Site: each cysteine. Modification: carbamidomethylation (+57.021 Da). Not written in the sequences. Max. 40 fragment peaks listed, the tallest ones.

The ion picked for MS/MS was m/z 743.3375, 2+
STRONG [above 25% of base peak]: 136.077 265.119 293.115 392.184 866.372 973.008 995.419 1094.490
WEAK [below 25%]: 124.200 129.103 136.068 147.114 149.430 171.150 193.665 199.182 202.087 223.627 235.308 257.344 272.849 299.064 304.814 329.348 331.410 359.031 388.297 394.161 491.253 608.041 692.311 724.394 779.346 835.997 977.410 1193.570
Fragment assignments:
| m/z | ion |
|---|---|
| 147.114 | y1+ +K |
| 692.311 | y6+ |
| 779.346 | y7+ +S |
| 866.372 | y8+ +S |
| 995.419 | y9+ +E |
| 1094.490 | y10+ +V |
| 1193.570 | y11+ +V |
| 293.115 | b2+ +YE |
| 392.184 | b3+ +V |
| 491.253 | b4+ +V |
| 129.103 | y1-H2O+ |
| 977.410 | y9-H2O+ |
| 265.119 | a2+ |
| 136.077 | immonium Y |
Proposed peptide: YEVVESSSDEVDK
Assignment confidence: secure
Calculated monoisotopic mass: 1484.6518 Da | Explained intensity: 78% | Bonds covered: 7 of 12 | From protein: Pleckstrin homology domain-containing family G member 5 (PLEKHG5, O94827) | Species: Homo sapiens | Observed mass: 1484.660 Da | Residues the ladder does not order: Y1-E2, S8-D12

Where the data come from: Sampled organism(s): Homo sapiens. Frag. method: HCD.